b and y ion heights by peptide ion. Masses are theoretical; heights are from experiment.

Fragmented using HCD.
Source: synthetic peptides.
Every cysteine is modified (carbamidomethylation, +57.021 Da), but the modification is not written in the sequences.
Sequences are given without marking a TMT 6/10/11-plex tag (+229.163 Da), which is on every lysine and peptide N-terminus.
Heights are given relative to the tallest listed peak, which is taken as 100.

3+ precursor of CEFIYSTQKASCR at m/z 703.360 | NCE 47
175.119 40 y1
335.150 7 y2
390.201 52 b1
422.182 10 y3
489.771 2 y6^2
493.219 13 y4
519.243 100 b2
666.312 66 b3
779.396 23 b4
850.477 2 y5
942.459 5 b5
1029.491 2 b6
1079.583 2 y7
1166.615 3 y8
1329.678 4 y9

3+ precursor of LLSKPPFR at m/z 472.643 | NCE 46
175.119 100 y1
258.650 1 y4^2
322.187 5 y2
343.254 73 b1
419.240 13 y3
450.818 94 b4^2
456.338 41 b2
480.795 5 y6^2
516.293 66 y4
537.337 7 y7^2
543.370 27 b3
873.551 2 y5
960.583 7 y6
1073.667 6 y7

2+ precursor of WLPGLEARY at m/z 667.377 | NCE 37
182.081 6 y1
338.182 3 y2
409.219 52 y3
416.250 79 b1
529.334 79 b2
538.262 2 y4
576.840 15 b8^2
651.346 2 y5
683.408 34 b4
708.367 7 y6
796.492 28 b5
805.420 100 y7
918.504 43 y8
925.534 40 b6
996.572 8 b7

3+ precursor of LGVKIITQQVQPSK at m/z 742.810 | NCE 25
232.158 2 y2^2
280.684 4 y3^2
343.254 6 b1
344.713 3 y4^2
376.276 10 y1
463.308 2 y2
485.347 8 b5^2
541.889 19 b6^2
560.361 73 y3
592.413 7 b7^2
656.442 16 b8^2
688.419 36 y4
720.471 40 b9^2
770.005 72 b10^2
787.488 16 y5
834.035 100 b11^2
864.543 4 y11^2
915.546 9 y6
942.588 8 y13^2
1043.605 4 y7
1082.770 3 b6
1144.652 6 y8
1183.818 3 b7
1439.935 2 b9

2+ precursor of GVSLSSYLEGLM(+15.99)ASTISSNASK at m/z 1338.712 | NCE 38
287.192 30 b1
376.276 100 y1
386.260 60 b2
463.308 75 y2
473.292 47 b3
534.345 48 y3
586.376 47 b4
648.388 33 y4
673.408 47 b5
735.420 44 y5
760.440 38 b6
822.452 91 y6
923.504 71 b7
935.536 23 y7
1036.584 60 y8
1123.616 20 y9
1165.630 45 b9
1194.653 33 y10
1222.652 29 b10
1335.736 25 b11

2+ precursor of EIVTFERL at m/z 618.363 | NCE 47
132.102 7 y1
288.203 24 y2
359.213 100 b1
472.297 84 b2
552.816 1 b7^2
564.314 4 y4
571.365 58 b3
665.362 5 y5
672.413 38 b4
764.430 16 y6
819.481 4 b5
877.514 6 y7
948.524 6 b6

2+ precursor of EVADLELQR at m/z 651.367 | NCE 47
175.119 52 y1
303.178 7 y2
359.213 47 b1
416.262 18 y3
458.281 21 b2
529.318 12 b3
545.304 3 y4
644.345 100 b4
658.388 32 y5
757.429 21 b5
773.415 2 y6
844.452 4 y7
886.472 12 b6
943.521 5 y8

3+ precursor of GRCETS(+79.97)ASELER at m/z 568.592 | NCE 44
175.119 100 y1
222.150 13 b2^2
287.192 5 b1
302.165 5 b3^2
304.162 10 y2
366.687 17 b4^2
417.246 24 y3
443.293 7 b2
546.288 13 y4
633.320 27 y5
704.357 17 y6

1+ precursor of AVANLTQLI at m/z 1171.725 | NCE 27
301.207 12 b1
373.245 1 y3
400.276 27 b2
471.313 26 b3
585.356 38 b4
698.440 63 b5
772.456 2 y7
799.488 56 b6
871.525 2 y8
927.546 76 b7
1040.630 100 b8